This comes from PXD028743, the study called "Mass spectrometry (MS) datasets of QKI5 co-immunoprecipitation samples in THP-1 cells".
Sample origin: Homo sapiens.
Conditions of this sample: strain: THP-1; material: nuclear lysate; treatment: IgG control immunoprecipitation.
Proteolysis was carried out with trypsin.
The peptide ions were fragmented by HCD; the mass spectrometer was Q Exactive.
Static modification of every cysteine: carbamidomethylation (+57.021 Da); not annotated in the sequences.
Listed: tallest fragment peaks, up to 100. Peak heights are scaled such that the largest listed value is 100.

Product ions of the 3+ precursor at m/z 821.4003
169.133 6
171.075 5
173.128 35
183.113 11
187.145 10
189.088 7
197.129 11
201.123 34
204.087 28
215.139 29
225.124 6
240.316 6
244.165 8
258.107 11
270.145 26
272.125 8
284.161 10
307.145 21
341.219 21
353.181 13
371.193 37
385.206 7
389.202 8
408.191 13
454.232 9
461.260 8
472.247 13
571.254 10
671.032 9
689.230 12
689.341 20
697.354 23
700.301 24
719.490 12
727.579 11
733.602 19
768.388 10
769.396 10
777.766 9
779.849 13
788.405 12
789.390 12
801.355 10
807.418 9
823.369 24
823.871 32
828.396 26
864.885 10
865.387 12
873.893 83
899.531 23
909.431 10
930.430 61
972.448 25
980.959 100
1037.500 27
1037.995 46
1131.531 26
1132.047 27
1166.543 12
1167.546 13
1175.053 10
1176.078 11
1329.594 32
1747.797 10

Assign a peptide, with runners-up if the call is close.
LSSTLTLTSTQYNSHKEYTCK, 99%

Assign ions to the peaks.
- 171.08: ST-H2O internal
- 173.13: a2
- 183.11: b2-H2O
- 187.15: TL-CO internal
- 189.09: ST internal
- 197.13: TL-H2O internal
- 201.12: b2
- 215.14: TL internal
- 270.15: b3-H2O
- 307.15: y2
- 371.19: b4-H2O
- 389.20: b4
- 408.19: y3
- 571.25: y4
- 700.30: y5
- 779.85: y12 2+
- 823.37: y13 2+
- 823.87: y13 2+ isotope
- 828.40: y6
- 864.89: y14-H2O 2+
- 865.39: y14-NH3 2+
- 873.89: y14 2+
- 930.43: y15 2+
- 972.45: y16-NH3 2+
- 980.96: y16 2+
- 1037.50: y17 2+
- 1038.00: y17 2+ isotope
- 1131.53: y19 2+
- 1166.54: y9
- 1167.55: y9 isotope
- 1175.05: y20 2+
- 1329.59: y10

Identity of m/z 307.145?
You are looking at y2 at m/z 307.145, which corresponds to the last 2 residues (CK), charge 1+.

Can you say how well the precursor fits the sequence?
Theoretical m/z 821.4004; mass error -0.2 ppm.

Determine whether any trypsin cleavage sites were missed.
Yes, 1: after K16.